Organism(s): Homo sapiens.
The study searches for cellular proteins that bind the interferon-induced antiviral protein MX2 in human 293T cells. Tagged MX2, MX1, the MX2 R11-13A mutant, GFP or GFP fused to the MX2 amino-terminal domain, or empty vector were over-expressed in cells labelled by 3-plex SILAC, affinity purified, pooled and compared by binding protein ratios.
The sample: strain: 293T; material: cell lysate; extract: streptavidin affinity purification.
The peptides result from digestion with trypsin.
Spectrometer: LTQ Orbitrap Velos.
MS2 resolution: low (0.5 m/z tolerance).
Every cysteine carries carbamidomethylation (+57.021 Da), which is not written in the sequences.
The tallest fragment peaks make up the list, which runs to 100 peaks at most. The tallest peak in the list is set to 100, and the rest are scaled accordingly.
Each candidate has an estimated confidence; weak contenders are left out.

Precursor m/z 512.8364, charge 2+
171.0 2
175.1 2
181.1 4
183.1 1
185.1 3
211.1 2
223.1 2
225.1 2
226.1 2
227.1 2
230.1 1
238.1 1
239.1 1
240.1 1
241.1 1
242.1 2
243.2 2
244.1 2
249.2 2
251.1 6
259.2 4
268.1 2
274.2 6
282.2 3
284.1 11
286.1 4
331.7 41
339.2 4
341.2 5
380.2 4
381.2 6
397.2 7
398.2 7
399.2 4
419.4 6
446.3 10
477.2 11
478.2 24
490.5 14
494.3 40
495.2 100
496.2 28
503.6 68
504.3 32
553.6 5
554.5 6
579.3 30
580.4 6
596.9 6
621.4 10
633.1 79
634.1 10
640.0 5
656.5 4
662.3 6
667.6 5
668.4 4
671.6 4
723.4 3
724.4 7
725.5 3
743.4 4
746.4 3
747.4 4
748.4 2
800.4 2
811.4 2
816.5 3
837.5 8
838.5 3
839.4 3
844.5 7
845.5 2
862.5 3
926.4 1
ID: GILR[Label:13C(6)]PLSTR[Label:13C(6)]
Confidence: firm, 99%
Modifications: a heavy SILAC label on R4 and a heavy SILAC label on R9
Elemental formula: C32[13C]12H81N15O12
Theoretical neutral mass: 1023.6592 Da
Precursor error: -0.9 ppm
Share of listed intensity explained: 23%
Backbone bonds with an ion: 5 of 8
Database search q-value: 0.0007
Order taken from the database: G1-L3, P5-L6
Fragment assignments:
181.1: y1
282.2: y2
284.1: b3
446.3: b4
503.6: precursor-H2O²⁺
579.3: y5
580.4: y5 M+1
656.5: b6
723.4: y6-H2O
724.4: y6-NH3
743.4: b7
837.5: y7-NH3
838.5: y7-NH3 M+1
844.5: b8
845.5: b8 M+1